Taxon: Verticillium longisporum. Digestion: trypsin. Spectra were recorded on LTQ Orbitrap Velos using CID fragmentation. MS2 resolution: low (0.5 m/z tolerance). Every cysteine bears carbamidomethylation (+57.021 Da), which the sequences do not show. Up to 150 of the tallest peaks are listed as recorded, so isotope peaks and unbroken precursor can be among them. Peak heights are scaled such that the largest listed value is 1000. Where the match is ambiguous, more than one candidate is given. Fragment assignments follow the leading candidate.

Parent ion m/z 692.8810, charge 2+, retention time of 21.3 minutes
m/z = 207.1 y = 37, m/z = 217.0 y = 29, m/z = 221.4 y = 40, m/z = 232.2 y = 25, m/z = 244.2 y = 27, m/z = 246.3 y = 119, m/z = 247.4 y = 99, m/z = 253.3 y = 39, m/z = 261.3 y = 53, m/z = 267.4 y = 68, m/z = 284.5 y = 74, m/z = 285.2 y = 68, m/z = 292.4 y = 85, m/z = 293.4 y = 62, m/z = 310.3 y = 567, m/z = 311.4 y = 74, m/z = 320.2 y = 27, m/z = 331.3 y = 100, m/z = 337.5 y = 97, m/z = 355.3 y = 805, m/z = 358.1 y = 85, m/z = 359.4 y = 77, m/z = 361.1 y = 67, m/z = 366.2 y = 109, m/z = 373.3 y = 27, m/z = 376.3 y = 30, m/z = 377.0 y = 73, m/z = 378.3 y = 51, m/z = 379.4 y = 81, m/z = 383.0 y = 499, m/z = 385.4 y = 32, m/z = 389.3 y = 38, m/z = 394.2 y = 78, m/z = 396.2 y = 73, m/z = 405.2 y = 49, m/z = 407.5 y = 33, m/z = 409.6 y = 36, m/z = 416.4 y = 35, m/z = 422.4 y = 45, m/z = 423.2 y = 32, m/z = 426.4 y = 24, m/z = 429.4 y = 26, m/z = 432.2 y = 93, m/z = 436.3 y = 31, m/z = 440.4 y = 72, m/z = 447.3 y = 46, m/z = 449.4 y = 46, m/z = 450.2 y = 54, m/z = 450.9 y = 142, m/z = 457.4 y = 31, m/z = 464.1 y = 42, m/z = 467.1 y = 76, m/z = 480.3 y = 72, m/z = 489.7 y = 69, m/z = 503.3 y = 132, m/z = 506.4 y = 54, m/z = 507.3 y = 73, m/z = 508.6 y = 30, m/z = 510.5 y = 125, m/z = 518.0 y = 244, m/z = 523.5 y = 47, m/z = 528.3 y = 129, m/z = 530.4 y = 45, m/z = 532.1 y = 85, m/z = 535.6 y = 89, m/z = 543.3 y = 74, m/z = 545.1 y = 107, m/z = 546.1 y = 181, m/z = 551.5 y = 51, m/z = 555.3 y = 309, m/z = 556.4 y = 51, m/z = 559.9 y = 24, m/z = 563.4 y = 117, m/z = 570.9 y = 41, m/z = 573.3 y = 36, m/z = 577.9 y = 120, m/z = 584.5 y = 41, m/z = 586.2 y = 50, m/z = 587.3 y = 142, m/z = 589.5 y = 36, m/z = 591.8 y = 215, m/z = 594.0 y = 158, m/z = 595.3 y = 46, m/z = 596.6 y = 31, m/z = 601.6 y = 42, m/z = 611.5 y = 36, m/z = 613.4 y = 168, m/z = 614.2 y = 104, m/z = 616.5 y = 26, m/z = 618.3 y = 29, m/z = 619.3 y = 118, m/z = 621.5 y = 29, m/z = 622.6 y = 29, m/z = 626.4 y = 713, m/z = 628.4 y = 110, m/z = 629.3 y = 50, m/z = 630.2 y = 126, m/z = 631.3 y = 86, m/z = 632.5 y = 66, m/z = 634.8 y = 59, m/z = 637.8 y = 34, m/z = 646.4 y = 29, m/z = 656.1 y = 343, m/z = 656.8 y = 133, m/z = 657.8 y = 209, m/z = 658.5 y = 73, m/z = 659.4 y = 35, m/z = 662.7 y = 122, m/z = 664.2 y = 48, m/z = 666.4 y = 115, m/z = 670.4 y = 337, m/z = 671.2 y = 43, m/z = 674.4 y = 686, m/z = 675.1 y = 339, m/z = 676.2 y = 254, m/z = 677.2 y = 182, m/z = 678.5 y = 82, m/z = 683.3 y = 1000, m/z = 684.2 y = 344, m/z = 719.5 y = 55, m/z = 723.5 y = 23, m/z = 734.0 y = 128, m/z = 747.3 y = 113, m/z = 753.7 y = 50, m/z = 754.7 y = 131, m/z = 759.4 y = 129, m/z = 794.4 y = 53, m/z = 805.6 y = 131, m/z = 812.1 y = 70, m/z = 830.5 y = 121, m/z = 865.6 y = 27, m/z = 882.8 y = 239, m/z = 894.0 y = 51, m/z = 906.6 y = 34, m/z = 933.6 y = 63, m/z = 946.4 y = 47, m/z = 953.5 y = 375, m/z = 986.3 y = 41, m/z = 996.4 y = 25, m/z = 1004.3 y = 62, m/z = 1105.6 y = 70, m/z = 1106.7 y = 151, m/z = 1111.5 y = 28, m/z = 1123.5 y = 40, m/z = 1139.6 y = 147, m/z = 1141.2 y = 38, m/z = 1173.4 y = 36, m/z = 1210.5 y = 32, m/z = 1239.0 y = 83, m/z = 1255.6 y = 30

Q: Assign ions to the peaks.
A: b5 at 432.2, b6 at 503.3, y5 at 555.3, y12++ at 591.8, b7-H2O at 613.4, y6 at 626.4, b8 at 759.4, b9 at 830.5, y9 at 953.5, b12 at 1139.6

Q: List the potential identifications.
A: TTASAAQQAPVIAR
Reliability: confident

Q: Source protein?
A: Survival protein SurE-like phosphatase/nucleotidase domain-containing protein (BN1708_011765, A0A0G4L3W7), residues 279 to 292; the same sequence is also encoded elsewhere (other genes: 2).

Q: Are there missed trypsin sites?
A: Zero.